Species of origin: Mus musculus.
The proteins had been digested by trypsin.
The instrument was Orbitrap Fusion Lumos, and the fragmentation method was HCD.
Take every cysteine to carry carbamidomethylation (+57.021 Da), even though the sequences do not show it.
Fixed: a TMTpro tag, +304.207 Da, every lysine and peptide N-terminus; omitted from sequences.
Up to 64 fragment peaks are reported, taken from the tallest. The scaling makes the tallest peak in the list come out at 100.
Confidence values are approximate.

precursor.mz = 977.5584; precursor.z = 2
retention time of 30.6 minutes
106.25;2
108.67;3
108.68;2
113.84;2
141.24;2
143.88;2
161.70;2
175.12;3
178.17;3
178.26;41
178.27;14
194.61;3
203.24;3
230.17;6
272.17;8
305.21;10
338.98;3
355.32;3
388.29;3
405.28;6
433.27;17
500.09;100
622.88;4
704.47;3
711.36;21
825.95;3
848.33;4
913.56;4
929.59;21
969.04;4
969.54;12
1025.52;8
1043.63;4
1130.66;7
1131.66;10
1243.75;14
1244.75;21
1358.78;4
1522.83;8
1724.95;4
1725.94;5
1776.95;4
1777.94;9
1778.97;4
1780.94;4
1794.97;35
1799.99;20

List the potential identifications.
{"QYDISNPQKPR": "confident"}

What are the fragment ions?
175.12 (y1); 272.17 (y2); 704.47 (y3); 929.59 (y5); 1043.63 (y6); 1130.66 (y7); 1243.75 (y8); 1358.78 (y9); 433.27 (b1); 711.36 (b3); 1025.52 (b6); 405.28 (a1); 969.04 (precursor-17^2); 305.21 (cleaved tag); 1131.66 (y7 13C); 1244.75 (y8 13C)

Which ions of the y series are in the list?
y1, y2, y3, y5, y6, y7, y8 and y9.